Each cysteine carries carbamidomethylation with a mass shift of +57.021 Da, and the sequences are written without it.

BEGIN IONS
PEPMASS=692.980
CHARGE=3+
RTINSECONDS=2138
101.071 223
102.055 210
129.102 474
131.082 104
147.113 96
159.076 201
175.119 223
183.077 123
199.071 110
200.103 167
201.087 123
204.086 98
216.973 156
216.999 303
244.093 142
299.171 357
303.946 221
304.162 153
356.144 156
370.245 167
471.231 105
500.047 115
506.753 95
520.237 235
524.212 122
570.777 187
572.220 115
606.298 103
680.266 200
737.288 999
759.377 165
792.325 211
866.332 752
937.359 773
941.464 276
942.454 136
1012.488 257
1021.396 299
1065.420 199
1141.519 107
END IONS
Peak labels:
immonium Q	101.071
immonium E	102.055
y(1)	175.119
int EA-H2O	183.077
int AQ	200.103
int EA	201.087
y(2)	304.162
int PEE	356.144
b(4)	370.245
b(9)²⁺	471.231
b(10)²⁺	506.753
y(4)	520.237
y(9)-H2O²⁺	524.212
b(11)²⁺	570.777
int PEESE	572.220
b(12)²⁺	606.298
y(5)	680.266
y(6)	737.288
y(7)	866.332
y(8)	937.359
b(9)	941.464
b(10)	1012.488
y(9)	1065.420
Assignment: VKAAPEESEAQAEGCSEER (confidence 90%)
Calculated monoisotopic mass: 2075.9066 Da
Explained intensity: 64%
Cleavages seen: 10 of 18
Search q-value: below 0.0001
Protein match: H/ACA ribonucleoprotein complex subunit 2 (Nhp2, Q9CRB2)
Residues: 4-22
Order not fixed by the main ion series: V1-A4, P5-E9, S16-E17

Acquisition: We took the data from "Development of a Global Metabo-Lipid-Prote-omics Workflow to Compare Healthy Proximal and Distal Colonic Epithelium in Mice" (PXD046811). The sample was sourced from Mus musculus. Protease for the digest: trypsin. The instrument was Q Exactive HF-X, and the fragmentation method was HCD.